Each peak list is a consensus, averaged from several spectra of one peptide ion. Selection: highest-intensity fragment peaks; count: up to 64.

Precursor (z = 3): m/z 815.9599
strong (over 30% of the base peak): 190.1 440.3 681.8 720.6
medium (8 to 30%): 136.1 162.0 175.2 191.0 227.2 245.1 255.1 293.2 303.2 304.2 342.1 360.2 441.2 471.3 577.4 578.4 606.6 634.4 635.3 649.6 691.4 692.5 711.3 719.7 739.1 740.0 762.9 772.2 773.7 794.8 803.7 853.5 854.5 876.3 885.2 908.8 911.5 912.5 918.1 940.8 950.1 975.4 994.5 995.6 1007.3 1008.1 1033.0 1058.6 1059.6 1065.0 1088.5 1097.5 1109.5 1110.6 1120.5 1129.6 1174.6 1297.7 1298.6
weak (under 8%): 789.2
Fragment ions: y(1)+ (175.2), y(2)+ (303.2), y(3)+ (440.3), y(4)+ (577.4), y(5)+ (634.4), y(6)+ (691.4), y(7)+ (854.5), y(8)+ (911.5), y(9)+ (1058.6), y(12)++ (681.8), y(13)++ (739.1), y(15)++ (885.2), y(17)++ (1007.3), b(1)+ (190.1), immonium Y (136.1), y(3)+ iso1 (441.2), y(5)+ iso1 (635.3), y(8)+ iso1 (912.5), y(9)+ iso1 (1059.6)
Peptide candidates:
* (ac)-M(ox)EDDEYEDGMDM(ox)GYGGHHQR, highly likely
* (ac)-M(ox)EDDEYEDGM(ox)DMGYGGHHQR, less likely
Localization is not certain.
Molecular formula: C97H136N28O41S3
Intensity explained: 39%
Bonds covered: 14 of 19

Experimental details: Sample: Zea mays. Method used for fragmentation: HCD. Fragment m/z values are accurate only to about 0.5.